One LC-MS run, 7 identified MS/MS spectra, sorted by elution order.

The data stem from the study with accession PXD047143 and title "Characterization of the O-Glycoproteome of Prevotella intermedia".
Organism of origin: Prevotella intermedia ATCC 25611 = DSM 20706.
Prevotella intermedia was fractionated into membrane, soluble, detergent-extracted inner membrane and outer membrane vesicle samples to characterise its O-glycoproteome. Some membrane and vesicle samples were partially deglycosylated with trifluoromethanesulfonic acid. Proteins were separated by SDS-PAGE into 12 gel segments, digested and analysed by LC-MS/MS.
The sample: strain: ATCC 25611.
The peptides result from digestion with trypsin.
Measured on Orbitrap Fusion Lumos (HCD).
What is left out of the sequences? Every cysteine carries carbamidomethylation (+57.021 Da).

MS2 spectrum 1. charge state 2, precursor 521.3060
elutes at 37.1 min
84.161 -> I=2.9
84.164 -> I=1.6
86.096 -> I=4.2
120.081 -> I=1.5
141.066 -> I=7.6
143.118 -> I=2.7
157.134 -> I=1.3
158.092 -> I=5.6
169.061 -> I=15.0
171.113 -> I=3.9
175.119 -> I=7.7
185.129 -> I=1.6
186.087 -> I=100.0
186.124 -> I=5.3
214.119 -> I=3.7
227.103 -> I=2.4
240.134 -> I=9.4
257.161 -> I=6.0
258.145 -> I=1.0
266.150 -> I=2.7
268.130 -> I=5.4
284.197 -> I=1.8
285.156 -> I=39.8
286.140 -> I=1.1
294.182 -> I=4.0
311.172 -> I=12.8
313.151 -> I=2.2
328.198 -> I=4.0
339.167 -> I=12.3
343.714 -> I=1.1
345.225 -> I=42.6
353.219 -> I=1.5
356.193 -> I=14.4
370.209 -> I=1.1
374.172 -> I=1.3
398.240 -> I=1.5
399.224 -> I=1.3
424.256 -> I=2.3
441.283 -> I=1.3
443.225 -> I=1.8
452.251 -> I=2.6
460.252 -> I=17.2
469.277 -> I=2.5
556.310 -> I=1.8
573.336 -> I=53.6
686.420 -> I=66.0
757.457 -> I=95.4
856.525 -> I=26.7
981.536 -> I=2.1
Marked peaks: 175.119 y1 +R; 345.225 y3 +GI; 460.252 y4 +D; 573.336 y5 +L; 686.420 y6 +I; 343.714 y6²⁺; 757.457 y7 +A; 856.525 y8 +V; 186.087 b2 +AN; 285.156 b3 +V; 356.193 b4 +A; 469.277 b5 +I; 328.198 y3-NH3; 443.225 y4-NH3; 556.310 y5-NH3; 169.061 b2-NH3; 268.130 b3-NH3; 339.167 b4-NH3; 452.251 b5-NH3; 158.092 a2; 257.161 a3; 441.283 a5; 143.118 VA-CO internal; 157.134 AI-CO internal; 171.113 VA internal; 185.129 AI internal; 186.124 NV-CO internal; 214.119 NV internal; 284.197 VAI internal; 286.140 LDG internal; 398.240 NVAI internal; 399.224 ILDG internal; 86.096 imm(L/I)
Peptide: ANVAILDGIR (very strong)

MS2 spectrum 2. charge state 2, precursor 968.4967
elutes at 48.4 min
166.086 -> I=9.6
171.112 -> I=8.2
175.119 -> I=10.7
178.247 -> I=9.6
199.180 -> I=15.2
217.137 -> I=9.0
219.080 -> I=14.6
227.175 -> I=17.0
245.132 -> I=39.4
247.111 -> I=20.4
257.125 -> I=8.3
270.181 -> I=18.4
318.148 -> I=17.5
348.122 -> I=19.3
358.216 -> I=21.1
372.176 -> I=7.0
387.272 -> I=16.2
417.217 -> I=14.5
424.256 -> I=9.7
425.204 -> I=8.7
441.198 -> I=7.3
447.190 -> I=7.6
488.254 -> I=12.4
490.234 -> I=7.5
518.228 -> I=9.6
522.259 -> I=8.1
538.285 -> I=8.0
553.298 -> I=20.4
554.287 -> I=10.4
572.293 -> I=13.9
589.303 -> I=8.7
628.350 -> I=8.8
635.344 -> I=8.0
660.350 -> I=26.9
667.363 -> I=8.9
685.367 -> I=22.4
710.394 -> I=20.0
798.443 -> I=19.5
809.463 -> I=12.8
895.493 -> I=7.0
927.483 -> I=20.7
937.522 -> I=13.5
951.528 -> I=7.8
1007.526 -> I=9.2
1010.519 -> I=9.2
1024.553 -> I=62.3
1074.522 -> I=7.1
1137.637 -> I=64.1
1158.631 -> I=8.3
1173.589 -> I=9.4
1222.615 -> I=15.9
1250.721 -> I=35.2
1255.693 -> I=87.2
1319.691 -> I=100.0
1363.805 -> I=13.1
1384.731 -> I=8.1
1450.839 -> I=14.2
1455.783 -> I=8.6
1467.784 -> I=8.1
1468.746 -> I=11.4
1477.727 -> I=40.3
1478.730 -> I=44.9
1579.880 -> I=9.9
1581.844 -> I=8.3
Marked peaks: 522.259 y4; 635.344 y5 +I; 895.493 y7 +LF; 1319.691 y11; 660.350 y11²⁺; 171.112 b2 +GI; 270.181 b3 +V; 417.217 b4 +M[Oxidation]; 488.254 b5 +A; 554.287 y9-H2O²⁺; 1255.693 y11-CH4SO; 628.350 y11-CH4SO²⁺; 1384.731 y12-CH4SO; 424.256 b5-CH4SO; 553.298 b6-CH4SO; 318.148 VM[Oxidation]A internal; 348.122 M[Oxidation]AE internal; 425.204 EPPT internal; 447.190 VM[Oxidation]AE internal; 538.285 PPTEL internal
Peptide: GIVM[Oxidation]AEPPTELFIEM[Oxidation]VK (very strong)

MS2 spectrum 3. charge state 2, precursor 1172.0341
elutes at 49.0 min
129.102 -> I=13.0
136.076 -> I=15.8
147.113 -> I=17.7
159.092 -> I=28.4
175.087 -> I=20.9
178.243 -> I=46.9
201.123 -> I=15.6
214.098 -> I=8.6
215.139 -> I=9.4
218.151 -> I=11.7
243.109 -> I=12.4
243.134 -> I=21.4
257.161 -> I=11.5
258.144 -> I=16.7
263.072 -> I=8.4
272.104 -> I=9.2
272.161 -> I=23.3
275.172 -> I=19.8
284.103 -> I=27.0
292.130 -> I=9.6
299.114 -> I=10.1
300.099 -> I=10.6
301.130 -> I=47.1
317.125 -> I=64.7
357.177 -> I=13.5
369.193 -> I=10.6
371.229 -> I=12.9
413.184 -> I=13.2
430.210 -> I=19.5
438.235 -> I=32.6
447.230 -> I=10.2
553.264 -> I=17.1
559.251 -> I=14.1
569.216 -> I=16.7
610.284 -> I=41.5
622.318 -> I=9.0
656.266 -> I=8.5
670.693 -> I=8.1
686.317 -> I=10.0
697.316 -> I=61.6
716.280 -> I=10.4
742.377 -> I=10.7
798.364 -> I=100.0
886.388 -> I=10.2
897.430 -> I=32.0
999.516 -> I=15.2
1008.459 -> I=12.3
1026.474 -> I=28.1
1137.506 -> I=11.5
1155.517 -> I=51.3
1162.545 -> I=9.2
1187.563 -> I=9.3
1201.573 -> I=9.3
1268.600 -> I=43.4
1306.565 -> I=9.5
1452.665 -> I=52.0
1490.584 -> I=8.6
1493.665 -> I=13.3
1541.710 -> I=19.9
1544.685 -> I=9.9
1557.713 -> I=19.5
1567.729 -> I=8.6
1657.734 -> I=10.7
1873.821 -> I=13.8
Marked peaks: 147.113 y1 +K; 686.317 y6; 317.125 b3 +GVC; 569.216 b5 +DH; 716.280 b6 +F; 886.388 b8 +GL; 1544.685 b14; 1657.734 b15 +I; 622.318 y6-CH4SO; 299.114 b3-H2O; 129.102 a2
Peptide: GVCDHFGLTDDVDLIM[Oxidation]GTFSK (strong)

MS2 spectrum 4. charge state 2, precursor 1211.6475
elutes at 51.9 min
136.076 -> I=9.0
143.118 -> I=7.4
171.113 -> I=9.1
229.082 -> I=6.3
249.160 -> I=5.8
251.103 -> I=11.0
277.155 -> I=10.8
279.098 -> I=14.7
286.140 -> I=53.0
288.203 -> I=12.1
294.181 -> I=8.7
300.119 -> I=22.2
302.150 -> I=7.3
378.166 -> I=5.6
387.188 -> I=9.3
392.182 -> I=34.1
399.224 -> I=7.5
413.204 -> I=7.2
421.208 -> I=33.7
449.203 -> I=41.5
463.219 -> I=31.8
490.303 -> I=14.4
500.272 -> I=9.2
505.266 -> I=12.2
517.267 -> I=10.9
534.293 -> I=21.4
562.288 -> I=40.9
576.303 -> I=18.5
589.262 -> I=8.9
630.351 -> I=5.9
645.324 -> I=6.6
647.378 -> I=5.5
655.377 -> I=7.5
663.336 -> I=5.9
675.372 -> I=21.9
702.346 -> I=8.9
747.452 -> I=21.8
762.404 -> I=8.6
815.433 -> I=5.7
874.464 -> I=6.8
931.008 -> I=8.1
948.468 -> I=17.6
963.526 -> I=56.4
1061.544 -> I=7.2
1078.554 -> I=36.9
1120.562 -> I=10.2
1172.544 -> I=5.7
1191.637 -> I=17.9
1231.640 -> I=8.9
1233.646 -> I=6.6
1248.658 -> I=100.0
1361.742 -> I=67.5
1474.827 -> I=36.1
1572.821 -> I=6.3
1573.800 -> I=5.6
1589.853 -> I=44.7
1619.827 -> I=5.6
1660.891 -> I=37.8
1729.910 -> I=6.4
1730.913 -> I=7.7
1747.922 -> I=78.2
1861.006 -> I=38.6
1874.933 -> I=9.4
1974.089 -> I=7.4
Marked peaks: 294.181 y2 +FK; 490.303 y4 +PV; 747.452 y6 +TR; 963.526 y8 +SE; 1078.554 y9 +D; 1191.637 y10 +I; 1248.658 y11 +G; 1361.742 y12 +L; 1474.827 y13 +I; 1589.853 y14 +D; 1660.891 y15 +A; 1747.922 y16 +S; 874.464 y16²⁺; 1861.006 y17 +L; 931.008 y17²⁺; 1974.089 y18 +L; 171.113 b2 +AV; 286.140 b3 +D; 449.203 b4 +Y; 562.288 b5 +L; 675.372 b6 +L; 762.404 b7 +S; 948.468 b9 +AD; 1061.544 b10 +I; 277.155 y2-NH3; 1572.821 y14-NH3; 1729.910 y16-H2O; 815.433 b8-H2O; 143.118 a2; 421.208 a4; 534.293 a5; 647.378 a6; 251.103 DY-CO internal; 279.098 DY internal; 378.166 VDY internal; 387.188 LSAD internal; 392.182 DYL internal; 399.224 DILG internal; 505.266 DYLL internal; 136.076 imm(Y); 1730.913 y16-H2O+i
Peptide: AVDYLLSADILGIDSETRPVFK (very strong)

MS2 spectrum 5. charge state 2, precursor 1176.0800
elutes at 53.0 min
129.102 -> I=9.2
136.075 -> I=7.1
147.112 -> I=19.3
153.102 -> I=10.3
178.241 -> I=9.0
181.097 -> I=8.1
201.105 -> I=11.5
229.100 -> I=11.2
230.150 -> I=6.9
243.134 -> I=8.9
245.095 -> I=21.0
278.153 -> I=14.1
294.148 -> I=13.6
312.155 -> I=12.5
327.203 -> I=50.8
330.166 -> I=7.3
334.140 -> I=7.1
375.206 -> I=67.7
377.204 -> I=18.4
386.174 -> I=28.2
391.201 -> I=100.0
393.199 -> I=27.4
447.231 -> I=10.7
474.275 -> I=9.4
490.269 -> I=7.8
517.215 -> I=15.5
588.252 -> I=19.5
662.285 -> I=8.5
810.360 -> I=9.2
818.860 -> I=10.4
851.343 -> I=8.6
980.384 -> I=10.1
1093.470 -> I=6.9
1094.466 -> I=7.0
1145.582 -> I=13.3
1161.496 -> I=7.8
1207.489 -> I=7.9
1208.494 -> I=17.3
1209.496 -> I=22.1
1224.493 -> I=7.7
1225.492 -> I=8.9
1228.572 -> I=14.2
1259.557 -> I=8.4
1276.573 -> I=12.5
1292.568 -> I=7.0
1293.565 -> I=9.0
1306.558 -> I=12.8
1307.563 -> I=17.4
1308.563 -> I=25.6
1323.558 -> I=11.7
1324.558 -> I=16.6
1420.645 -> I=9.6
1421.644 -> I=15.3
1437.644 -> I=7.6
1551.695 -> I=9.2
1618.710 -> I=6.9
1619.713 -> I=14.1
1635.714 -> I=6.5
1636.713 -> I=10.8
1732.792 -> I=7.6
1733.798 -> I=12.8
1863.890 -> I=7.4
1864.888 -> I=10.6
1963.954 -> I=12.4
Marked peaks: 147.112 y1 +K; 294.148 y2 +M[Oxidation]; 391.201 y3 +P; 490.269 y4 +V; 1207.489 b10; 1306.558 b11 +V; 1635.714 b14 +LES; 129.102 y1-H2O; 230.150 y2-CH4SO; 327.203 y3-CH4SO; 334.140 b3-H2O; 136.075 imm(Y); 1307.563 b11+i; 1308.563 b11+2i; 1636.713 b14+i
Peptide: YSTMTHEELDVLESILVPM[Oxidation]K (strong)

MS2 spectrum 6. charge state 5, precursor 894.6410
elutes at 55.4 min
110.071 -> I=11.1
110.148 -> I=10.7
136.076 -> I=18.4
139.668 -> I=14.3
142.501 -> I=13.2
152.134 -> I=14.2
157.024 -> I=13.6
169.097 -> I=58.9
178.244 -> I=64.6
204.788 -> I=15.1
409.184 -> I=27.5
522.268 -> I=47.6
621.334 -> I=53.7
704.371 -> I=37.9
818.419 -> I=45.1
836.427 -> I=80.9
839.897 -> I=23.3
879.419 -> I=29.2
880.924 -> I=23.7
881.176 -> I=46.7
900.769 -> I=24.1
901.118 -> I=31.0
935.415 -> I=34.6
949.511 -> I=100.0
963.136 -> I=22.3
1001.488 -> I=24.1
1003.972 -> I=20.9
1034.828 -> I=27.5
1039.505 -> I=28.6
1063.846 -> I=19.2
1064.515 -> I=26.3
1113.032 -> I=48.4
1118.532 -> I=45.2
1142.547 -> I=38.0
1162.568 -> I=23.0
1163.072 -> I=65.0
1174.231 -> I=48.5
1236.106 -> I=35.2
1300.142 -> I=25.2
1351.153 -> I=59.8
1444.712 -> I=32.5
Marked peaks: 935.415 y7; 1003.972 y17²⁺; 1039.505 y18²⁺ +A; 1113.032 y19²⁺ +F; 1162.568 y20²⁺ +V; 1236.106 y21²⁺ +F; 1300.142 y22²⁺ +Q; 900.769 y23³⁺ +T; 1034.828 y27³⁺; 1063.846 y28³⁺ +S; 1174.231 y31³⁺ +PAY; 409.184 b4; 522.268 b5 +I; 621.334 b6 +V; 836.427 b8 +TN; 949.511 b9 +I; 704.371 b7-H2O; 818.419 b8-H2O; 1064.515 b20-H2O²⁺; 169.097 PA internal; 110.071 imm(H); 136.076 imm(Y)
Peptide: DHGVIVTNIPAYSTDSVTQFVFAHLLNVATHADHYACQTR (strong)

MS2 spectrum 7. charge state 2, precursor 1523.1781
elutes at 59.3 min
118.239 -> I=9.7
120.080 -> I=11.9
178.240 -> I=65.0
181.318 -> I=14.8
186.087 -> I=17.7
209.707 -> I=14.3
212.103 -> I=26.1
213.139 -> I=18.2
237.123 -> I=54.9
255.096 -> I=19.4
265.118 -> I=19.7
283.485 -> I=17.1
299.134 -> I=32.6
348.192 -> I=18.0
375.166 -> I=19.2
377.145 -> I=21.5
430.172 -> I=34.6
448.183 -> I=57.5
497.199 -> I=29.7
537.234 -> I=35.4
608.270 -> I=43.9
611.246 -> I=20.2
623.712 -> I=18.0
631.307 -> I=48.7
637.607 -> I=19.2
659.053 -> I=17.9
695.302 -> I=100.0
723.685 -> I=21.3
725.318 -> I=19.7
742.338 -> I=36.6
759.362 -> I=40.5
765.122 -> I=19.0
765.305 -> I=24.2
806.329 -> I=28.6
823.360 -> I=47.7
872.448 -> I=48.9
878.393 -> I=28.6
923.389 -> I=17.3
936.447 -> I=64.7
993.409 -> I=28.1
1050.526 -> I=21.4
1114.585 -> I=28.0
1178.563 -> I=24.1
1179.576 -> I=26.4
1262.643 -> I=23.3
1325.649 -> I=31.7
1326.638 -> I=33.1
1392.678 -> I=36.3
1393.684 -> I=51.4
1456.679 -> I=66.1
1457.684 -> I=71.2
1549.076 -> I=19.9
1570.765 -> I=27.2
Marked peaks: 537.234 y4; 608.270 y5 +A; 695.302 y6 +S; 823.360 y7 +Q; 936.447 y8 +L; 1178.563 y10 +EI; 1325.649 y11 +F; 1456.679 y12 +M; 265.118 b2 +TY; 923.389 b8; 631.307 y6-CH4SO; 759.362 y7-CH4SO; 806.329 y7-NH3; 872.448 y8-CH4SO; 1392.678 y12-CH4SO; 375.166 b3-H2O; 237.123 a2; 299.134 PNS internal; 448.183 QGFD internal; 120.080 imm(F); 1179.576 y10+i; 1393.684 y12-CH4SO+i; 1457.684 y12+i
Peptide: TYQGFDPNSSESYIMFEILQSANM[Oxidation]EK (strong)